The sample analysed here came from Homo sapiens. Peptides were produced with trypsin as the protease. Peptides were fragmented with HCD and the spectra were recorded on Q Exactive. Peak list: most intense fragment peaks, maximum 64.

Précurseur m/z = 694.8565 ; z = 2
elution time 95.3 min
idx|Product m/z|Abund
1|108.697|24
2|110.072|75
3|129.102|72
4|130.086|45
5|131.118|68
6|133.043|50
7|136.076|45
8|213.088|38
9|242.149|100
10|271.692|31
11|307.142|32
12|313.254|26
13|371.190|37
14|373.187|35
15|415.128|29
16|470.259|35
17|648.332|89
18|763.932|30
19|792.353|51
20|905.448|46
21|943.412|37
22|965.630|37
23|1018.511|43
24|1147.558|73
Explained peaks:
- y2, 307.14
- y6, 792.35
- y7, 905.45
- y8, 1018.51
- y9, 1147.56
- b2, 242.15
- b3, 371.19
- y1-H2O, 129.10
- y1-NH3, 130.09
- LIDQ internal, 470.26
- imm C(cam), 133.04
Match: LQELIDQLEC[Carbamidomethyl]K
Assignment confidence: 99%
Formula: C59H101N15O21S
Theoretical neutral mass: 1387.7017 Da
Share of listed intensity explained: 51%
Bond coverage: 5 of 10
Protein match: N-terminal EF-hand calcium-binding protein 3 (NECAB3, Q96P71)
Measured neutral mass: 1387.698 Da
Stretches of unproven order: L1-Q2, D6-E9, C10-K11